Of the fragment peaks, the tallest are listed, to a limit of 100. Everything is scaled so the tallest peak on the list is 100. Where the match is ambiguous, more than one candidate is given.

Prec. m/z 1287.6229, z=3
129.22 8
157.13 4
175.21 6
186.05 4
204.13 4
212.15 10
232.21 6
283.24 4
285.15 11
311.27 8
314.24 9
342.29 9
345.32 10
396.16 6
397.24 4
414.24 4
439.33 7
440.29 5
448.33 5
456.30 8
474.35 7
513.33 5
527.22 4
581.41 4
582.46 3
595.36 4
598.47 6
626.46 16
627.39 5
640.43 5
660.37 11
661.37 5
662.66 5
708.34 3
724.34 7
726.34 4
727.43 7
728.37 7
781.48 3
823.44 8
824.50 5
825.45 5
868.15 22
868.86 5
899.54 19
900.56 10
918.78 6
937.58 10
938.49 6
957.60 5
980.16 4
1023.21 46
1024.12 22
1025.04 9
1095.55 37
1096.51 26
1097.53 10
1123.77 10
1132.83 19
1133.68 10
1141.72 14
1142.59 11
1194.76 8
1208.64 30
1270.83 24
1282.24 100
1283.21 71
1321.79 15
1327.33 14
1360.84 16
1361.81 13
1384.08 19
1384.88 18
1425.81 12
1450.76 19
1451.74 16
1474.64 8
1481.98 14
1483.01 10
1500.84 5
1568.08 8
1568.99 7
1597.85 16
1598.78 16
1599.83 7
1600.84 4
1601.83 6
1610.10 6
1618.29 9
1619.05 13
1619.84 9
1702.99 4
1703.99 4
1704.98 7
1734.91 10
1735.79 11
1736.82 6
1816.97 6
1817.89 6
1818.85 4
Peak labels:
175.21: y1 +R
232.21: y2 +G
345.32: y3 +L
474.35: y4 +E
660.37: y6 +GE
823.44: y7 +Y
937.58: y8 +N
1095.55: y10 +GT
1208.64: y11 +L
1321.79: y12 +I
1450.76: y13 +E
1597.85: y14 +F
1734.91: y15 +H
868.15: y15++
1023.21: y18++ +PNV
1360.84: y25++
1481.98: y27++ +LE
1568.08: y29++ +GD
1618.29: y30++ +T
186.05: b2 +KG
342.29: b4 +GV
513.33: b6 +NG
626.46: b7 +L
727.43: b8 +T
899.54: b10 +GD
1141.72: b12 +LE
1474.64: b15 +FGE
1702.99: b18 +NGG
957.60: b20++ +NP
1132.83: b23++ +NVH
1270.83: b25++ +FE
1327.33: b26++ +I
1384.08: b27++ +L
157.13: y1-H2O
439.33: b5-NH3
598.47: a7
627.39: b7 13C
824.50: y7 13C
900.56: b10 13C
938.49: y8 13C
1096.51: y10 13C
1142.59: b12 13C
1451.74: y13 13C
1598.78: y14 13C
1703.99: b18 13C
1735.79: y15 13C
Top candidate: KGGVNGLTGDLEFGENGGNPNVHFEILGTNYGEELGR (almost certain, 99%)
Calculated mass: 3859.8402 Da; Error: +1.7 ppm; Intensity explained: 52%; Bonds covered: 24 of 36; Species: Mus musculus; Observed mass: 3859.847 Da; Residues the ladder does not order: K1-G2, G3-V4, N5-G6, G9-D10, L11-E12, F13-E15, N16-G18, N21-V22, G28-T29, G32-E33

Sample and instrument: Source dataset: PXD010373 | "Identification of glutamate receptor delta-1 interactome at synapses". The sample material stems from Mus musculus. Recorded for this sample: strain: Swiss; material: brain synaptic membrane fraction; time: postnatal day 15; extract: immunoprecipitation, on-bead tryptic digest. Peptides were generated by digestion with trypsin. Instrument: Orbitrap Fusion Lumos; fragmentation: HCD. MS2 resolution: low (0.5 m/z tolerance).